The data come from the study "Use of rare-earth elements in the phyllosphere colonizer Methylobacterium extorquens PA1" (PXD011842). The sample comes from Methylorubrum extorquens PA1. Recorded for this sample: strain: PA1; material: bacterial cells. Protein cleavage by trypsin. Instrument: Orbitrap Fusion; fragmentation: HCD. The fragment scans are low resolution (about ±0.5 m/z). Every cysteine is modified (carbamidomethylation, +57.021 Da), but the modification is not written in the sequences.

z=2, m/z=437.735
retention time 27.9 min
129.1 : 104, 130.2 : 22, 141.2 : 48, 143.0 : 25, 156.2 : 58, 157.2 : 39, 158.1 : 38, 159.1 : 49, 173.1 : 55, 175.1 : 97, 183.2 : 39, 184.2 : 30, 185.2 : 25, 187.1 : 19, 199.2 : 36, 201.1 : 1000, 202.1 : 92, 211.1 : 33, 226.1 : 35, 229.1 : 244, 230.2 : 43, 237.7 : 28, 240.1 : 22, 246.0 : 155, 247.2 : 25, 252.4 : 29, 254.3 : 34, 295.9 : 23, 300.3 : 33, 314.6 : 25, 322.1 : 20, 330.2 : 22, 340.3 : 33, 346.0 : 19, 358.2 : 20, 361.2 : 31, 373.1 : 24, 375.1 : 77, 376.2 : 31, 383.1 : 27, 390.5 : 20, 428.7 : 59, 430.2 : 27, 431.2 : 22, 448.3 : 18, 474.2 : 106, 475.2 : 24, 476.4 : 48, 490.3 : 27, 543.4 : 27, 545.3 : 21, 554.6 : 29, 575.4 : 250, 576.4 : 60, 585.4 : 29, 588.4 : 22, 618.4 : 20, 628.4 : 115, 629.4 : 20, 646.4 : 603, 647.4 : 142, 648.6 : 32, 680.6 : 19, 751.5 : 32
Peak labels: y1 175.1; a2 201.1; b2-H2O 211.1; b2 229.1; y2 246.0; y3 375.1; b4-H2O 383.1; y4 474.2; y4 iso1 475.2; y5 575.4; y5 iso1 576.4; y6-H2O 628.4; y6 646.4; y6 iso1 647.4
Candidate peptides: {"DIATVEAR": "99%"}
Elemental formula: C36H63N11O14; Calculated mass: 873.4556 Da; Protein match: Methyl-accepting chemotaxis protein (KEC54_15885, A0A2N9AQD0); Location: 182-189; Organism: Methylorubrum extorquens; Neutral mass: 873.455 Da; Residues the ladder does not order: D1-I2